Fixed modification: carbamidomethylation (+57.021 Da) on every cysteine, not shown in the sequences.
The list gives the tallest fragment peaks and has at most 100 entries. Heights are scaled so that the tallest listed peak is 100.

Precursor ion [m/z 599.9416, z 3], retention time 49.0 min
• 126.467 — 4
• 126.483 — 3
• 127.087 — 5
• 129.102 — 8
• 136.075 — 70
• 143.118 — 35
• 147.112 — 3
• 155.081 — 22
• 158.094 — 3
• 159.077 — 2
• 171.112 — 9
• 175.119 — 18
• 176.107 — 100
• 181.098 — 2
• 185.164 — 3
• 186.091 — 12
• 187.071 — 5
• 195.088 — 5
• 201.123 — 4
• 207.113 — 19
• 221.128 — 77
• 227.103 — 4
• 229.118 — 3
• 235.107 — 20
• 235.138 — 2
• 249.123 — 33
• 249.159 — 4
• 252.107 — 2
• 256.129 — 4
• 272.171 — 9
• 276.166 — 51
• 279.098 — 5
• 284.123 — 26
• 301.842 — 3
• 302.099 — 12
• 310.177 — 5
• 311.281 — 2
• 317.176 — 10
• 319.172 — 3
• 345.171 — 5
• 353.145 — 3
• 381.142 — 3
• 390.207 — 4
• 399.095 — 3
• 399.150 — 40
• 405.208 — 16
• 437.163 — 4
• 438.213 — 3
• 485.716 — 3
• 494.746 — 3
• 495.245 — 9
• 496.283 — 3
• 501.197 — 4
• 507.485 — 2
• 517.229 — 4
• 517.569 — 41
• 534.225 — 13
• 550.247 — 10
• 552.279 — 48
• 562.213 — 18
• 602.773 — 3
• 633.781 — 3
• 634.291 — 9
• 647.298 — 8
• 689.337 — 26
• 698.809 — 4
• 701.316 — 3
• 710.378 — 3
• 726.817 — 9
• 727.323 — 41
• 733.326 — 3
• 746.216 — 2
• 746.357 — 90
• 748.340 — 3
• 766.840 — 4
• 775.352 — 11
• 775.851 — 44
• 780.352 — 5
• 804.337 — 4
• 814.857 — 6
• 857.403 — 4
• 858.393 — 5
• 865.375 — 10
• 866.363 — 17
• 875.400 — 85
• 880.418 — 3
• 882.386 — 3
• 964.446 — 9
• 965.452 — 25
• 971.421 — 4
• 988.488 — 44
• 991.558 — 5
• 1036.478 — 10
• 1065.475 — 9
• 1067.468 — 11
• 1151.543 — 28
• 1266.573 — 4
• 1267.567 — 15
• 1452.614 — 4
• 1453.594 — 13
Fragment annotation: 127.087 int. PG-CO, 136.075 Imm-Y, 155.081 int. PG, 158.094 y1-NH3, 159.077 int. GE-CO, 175.119 y1, 187.071 int. GE, 195.088 int. GH, 221.128 a2, 249.123 b2, 256.129 int. TPG, 276.166 y2, 279.098 int. DY, 284.123 int. PGE, 302.099 int. GED, 345.171 y5 2+, 399.150 int. PGED, 405.208 y3, 494.746 y8 2+, 552.279 y4, 562.213 int. PGEDY, 633.781 y10 2+, 689.337 y5, 726.817 y12 2+, 746.357 y6, 766.840 y13-NH3 2+, 775.352 y13 2+, 857.403 y7-H2O, 875.400 y7, 988.488 y8, 1151.543 y9, 1266.573 y10, 1452.614 y12
Suggested sequence: FTPGEDYLEGHFETR
How sure: 0.99
Alternatives: -
Modifications: none
Calculated mass: 1796.8006 Da
Error: +1.3 ppm
Bond coverage: 12 of 14
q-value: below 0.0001
From protein: Methyltransferase domain-containing protein (SMACR_09004, A0A8S8ZZT5)
Protein's organism: Sordaria macrospora
Order not fixed by the main ion series: F1-T2, G4-E5

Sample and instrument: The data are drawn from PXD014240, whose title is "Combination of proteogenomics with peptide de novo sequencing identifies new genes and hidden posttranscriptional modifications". Sample origin: Sordaria macrospora. Experimental condition: strain: R19027 (wild type); genotype: wild type; genome: PRJNA391581; material: mycelium; time: 7 days; medium: BMM liquid medium; method: trypsin digestion, pH 8. Protease for the digest: trypsin.